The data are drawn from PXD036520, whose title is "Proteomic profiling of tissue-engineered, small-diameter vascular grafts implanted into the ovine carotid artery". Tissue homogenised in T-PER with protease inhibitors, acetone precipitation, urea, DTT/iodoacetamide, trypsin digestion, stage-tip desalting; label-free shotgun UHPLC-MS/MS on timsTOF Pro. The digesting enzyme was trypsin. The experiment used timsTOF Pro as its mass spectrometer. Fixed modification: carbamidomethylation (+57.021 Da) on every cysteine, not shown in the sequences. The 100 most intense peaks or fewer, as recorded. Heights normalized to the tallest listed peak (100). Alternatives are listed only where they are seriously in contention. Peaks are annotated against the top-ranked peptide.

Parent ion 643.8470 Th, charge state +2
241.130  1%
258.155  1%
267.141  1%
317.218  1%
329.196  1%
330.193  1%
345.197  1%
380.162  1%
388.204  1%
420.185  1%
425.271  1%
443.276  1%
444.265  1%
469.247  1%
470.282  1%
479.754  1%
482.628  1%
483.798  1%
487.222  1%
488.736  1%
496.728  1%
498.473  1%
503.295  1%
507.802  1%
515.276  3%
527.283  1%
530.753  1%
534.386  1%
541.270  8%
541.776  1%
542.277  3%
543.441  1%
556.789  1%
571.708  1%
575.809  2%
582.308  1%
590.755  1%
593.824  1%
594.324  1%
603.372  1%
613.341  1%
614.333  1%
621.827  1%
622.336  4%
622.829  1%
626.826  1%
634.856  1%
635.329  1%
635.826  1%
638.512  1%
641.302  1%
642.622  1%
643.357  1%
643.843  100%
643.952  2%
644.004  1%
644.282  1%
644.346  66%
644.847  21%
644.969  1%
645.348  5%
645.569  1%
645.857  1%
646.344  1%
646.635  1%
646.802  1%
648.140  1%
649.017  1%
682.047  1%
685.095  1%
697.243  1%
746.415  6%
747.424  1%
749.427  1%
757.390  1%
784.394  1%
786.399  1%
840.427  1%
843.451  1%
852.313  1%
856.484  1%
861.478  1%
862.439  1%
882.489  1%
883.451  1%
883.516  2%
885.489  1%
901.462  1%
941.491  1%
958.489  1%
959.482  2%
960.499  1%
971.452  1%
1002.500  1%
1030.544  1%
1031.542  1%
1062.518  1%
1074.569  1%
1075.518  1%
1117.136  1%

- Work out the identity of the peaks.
  y4 503.295
y6++ 345.197
y7 746.415
y9 958.489
y9++ 479.754
y10++ 515.276
b2 258.155
b3 329.196
b5 541.270
b8 784.394
b9 883.451
b11++ 556.789
b2-NH3 241.130
precursor-NH3++ 635.329
precursor++ 643.843
b5 isotope 542.277
precursor-NH3++ isotope 635.826
y7 isotope 747.424

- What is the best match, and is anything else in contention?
  #1 TRAPDGSVVTQR (confidence 0.99)

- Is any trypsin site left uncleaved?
  Yes, 1; the enzyme did not cut after R2.

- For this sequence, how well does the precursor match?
  The mass error is +4.3 ppm, as the calculated m/z is 643.8442.

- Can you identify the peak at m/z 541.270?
  At m/z 541.270 the ion is b5, which denotes the first 5 residues (TRAPD), charge 1+.

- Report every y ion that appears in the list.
  y4, y6, y7, y9 and y10.